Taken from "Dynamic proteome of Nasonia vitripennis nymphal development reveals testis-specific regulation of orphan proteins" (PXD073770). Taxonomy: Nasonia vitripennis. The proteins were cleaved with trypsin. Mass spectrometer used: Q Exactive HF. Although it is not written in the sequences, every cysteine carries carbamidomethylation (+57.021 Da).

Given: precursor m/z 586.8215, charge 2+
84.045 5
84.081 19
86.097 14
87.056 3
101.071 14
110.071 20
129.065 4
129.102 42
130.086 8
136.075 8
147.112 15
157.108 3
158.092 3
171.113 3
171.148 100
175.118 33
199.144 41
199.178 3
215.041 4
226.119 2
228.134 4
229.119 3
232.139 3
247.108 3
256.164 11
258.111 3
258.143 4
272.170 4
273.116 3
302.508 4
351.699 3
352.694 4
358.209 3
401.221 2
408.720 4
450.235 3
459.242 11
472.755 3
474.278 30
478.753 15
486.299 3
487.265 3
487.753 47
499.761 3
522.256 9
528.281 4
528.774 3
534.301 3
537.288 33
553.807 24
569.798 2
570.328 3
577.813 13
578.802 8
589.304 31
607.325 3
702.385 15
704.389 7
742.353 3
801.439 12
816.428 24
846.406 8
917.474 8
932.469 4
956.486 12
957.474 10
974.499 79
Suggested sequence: VVGTNIDGNRK
How sure: almost certain, 99%
Could also be: none close
Mods: none
Elemental formula: C48H85N17O17
Monoisotopic mass: 1171.6309 Da
Error: -2.1 ppm
Share of listed intensity explained: 73%
Cleavages seen: 8 of 10
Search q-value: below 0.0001
Protein match: Small ribosomal subunit protein uS13 (A0A7M7QJM0)
Residues: 15-25
Protein's organism: Nasonia vitripennis
Precursor neutral mass: 1171.628 Da
Residues the ladder does not order: G8-R10
Ions assigned:
* 171.15 = a2
* 974.50 = y9
* 487.75 = y9(2+)
* 129.10 = y1-H2O
* 199.14 = b2
* 537.29 = y10(2+)
* 589.30 = y5
* 474.28 = y4
* 816.43 = y7
* 84.08 = Imm-K-NH3
* 702.39 = y6
* 478.75 = y9-H2O(2+)
* 147.11 = y1
* 86.10 = Imm-L/I
* 577.81 = p-H2O(2+)
* 956.49 = y9-H2O
* 256.16 = b3
* 459.24 = y8(2+)
* 957.47 = y9-NH3
* 130.09 = y1-NH3
* 917.47 = y8
* 528.28 = y10-H2O(2+)
* 228.13 = internal NI
* 408.72 = y7(2+)
* 258.14 = internal VGT
* 87.06 = Imm-N
* 528.77 = y10-NH3(2+)
* 450.24 = y8-H2O(2+)
* 229.12 = internal ID
* 273.12 = internal GTN
* 351.70 = y6(2+)